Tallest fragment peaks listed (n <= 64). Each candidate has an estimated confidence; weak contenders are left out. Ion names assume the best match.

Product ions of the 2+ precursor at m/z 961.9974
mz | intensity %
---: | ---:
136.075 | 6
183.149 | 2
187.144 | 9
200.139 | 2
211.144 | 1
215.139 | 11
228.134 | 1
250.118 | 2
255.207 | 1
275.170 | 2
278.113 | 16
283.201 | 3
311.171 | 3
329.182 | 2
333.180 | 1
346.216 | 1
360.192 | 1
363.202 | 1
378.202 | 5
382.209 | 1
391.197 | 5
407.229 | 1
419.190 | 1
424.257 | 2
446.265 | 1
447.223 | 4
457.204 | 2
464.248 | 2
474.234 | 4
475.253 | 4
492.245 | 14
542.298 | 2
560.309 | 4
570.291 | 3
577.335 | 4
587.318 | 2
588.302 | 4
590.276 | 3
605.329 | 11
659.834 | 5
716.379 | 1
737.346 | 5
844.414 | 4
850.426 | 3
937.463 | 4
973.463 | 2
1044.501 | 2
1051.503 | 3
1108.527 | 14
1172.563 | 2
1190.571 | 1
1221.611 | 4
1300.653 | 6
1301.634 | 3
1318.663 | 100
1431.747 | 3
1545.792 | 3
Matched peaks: y3 +GAK (275.170); y5 +EA (475.253); y6 +D (590.276); y7 +F (737.346); y8 +L (850.426); y9 +S (937.463); y10 +N (1051.503); y11 +G (1108.527); y12 +I (1221.611); y13 +P (1318.663); y13(2+) (659.834); y14 +I (1431.747); y14(2+) (716.379); y15 +N (1545.792); b2 +TL (215.139); b3 +Y (378.202); b4 +N (492.245); b5 +I (605.329); y2-18 (200.139); y4-17 (329.182); y13-18 (1300.653); y13-17 (1301.634); b3-18 (360.192); b4-18 (474.234); b5-18 (587.318); b5-17 (588.302); a2 (187.144); a4 (464.248); a5 (577.335); int. IP-28 (183.149); int. IP (211.144); int. NI (228.134); int. YN-28 (250.118); int. YN (278.113); int. PIGN (382.209); int. LYN (391.197); imm. Y (136.075)
Top candidate: TLYNIPIGNSLFDEAGAK
Confidence in the match: 99%
Other contenders: none found
Modifications: none; Theoretical neutral mass: 1921.9785 Da; Explained intensity: 86%; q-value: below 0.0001; Observed mass: 1921.980 Da; Order not fixed by the main ion series: T1-L2, E14-A15, G16-K18

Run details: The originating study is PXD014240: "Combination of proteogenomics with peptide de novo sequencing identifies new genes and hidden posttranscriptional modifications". The analysed material came from Sordaria macrospora. Sample details: strain: R19027 (wild type); genotype: wild type; genome: PRJNA391581; material: mycelium; time: 7 days; medium: BMM liquid medium; method: trypsin digestion, pH 8. Cleaved with trypsin.